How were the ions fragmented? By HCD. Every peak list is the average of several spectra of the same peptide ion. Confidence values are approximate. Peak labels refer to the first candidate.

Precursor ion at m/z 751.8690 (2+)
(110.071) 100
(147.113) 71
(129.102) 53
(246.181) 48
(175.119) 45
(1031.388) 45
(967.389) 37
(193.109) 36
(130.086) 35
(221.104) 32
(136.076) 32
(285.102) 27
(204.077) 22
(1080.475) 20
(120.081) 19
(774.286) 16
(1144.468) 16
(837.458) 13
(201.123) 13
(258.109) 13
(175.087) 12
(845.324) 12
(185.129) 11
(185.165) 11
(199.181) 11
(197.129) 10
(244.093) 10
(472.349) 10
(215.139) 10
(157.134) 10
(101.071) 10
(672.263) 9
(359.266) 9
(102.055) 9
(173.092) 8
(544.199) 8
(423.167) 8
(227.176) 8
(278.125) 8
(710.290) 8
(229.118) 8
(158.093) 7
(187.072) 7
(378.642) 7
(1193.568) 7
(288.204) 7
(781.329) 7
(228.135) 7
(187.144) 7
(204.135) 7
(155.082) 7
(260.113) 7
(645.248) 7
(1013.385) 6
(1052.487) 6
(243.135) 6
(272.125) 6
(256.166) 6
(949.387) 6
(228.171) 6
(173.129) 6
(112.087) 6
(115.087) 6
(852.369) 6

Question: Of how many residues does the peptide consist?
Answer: 13 amino acid residues.

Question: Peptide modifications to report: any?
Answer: Yes (oxidation on M2 and oxidation on G3).

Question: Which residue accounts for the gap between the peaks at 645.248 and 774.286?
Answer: The difference is 129.038, which corresponds to glutamate (E), residue mass 129.043.

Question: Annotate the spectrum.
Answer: 110.071 Imm-H, 147.113 y1, 129.102 y1-18, 246.181 y2, 1031.388 b9, 967.389 b9-64, 130.086 y1-17, 221.104 b2-64, 285.102 b2, 1080.475 b10-64, 774.286 b6, 1144.468 b10, 201.123 int DL-28, 258.109 int AAD, 845.324 b7, 199.181 int LI-28, 472.349 y4, 359.266 y3, 102.055 Imm-E, 544.199 b4, 423.167 b7^2, 227.176 int LI, 710.290 b6-64, 229.118 int DL, 187.072 int AD, 378.642 b6-18^2, 1193.568 b11-64, 781.329 b7-64, 645.248 b5, 1013.385 b9-18, 272.125 int EAA, 228.171 y2-18, 852.369 b8-64

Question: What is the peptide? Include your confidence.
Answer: HM(ox)G(ox)WTEAADLIVK
How sure: very strong, 98%

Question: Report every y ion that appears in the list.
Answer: y1, y2, y3 and y4.

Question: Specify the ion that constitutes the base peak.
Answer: m/z 110.071 represents Imm-H, namely the immonium ion of histidine.

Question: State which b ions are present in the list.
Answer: b2, b4, b5, b6, b7, b9 and b10.